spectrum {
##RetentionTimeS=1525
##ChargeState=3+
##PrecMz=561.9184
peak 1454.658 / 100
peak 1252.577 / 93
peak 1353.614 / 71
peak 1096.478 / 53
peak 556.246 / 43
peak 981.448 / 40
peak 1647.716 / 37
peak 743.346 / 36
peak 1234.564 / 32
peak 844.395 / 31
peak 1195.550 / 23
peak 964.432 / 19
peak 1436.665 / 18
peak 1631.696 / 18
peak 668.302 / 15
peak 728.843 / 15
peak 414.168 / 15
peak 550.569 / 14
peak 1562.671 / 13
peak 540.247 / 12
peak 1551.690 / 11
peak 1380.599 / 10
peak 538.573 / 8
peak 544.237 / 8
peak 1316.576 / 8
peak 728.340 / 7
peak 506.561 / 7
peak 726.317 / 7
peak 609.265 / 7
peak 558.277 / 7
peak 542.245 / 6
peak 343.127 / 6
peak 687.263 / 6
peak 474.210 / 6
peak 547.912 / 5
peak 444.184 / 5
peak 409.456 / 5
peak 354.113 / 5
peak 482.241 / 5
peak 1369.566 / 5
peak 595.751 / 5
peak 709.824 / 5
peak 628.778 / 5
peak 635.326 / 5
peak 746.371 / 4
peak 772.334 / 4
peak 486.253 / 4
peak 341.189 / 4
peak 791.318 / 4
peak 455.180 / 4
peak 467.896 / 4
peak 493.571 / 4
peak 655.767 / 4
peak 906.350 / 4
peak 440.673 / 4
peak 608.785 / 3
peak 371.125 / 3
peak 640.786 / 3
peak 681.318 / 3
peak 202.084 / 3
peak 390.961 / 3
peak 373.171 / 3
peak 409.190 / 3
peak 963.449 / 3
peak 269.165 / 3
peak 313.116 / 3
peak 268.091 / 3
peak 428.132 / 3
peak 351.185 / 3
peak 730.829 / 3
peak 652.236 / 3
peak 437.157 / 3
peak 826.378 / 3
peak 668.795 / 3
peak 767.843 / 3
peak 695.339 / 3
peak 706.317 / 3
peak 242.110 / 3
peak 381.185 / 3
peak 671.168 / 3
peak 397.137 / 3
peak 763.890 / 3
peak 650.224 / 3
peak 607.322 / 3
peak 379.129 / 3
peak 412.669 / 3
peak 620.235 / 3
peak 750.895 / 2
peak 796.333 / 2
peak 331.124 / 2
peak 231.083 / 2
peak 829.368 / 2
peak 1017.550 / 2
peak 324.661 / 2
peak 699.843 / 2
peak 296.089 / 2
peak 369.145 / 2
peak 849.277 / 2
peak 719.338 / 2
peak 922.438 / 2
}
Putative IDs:
1. DNTTGVDHTWN(-nh3)GVER	moderate, 70%
Neutral mass: 1682.733 Da
Marked peaks: 202.084 [a2], 313.116 [b3-H2O], 331.124 [b3], 373.171 [int TGVD], 414.168 [b4-H2O], 540.247 [y5-NH3], 556.246 [prec-NH3+++], 668.302 [y12-H2O++], 668.795 [y12-NH3++], 726.317 [y6-NH3], 743.346 [y6], 826.378 [y7-H2O], 844.395 [y7], 963.449 [y8-H2O], 964.432 [y8-NH3], 981.448 [y8], 1096.478 [y9], 1195.550 [y10], 1234.564 [y11-H2O], 1252.577 [y11], 1353.614 [y12], 1380.599 [b13], 1436.665 [y13-H2O], 1454.658 [y13], 1551.690 [y14-NH3]

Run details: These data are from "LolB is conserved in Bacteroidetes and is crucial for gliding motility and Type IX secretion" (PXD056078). The sample originates from Flavobacterium johnsoniae. Enzyme: trypsin. Instrument = timsTOF Pro.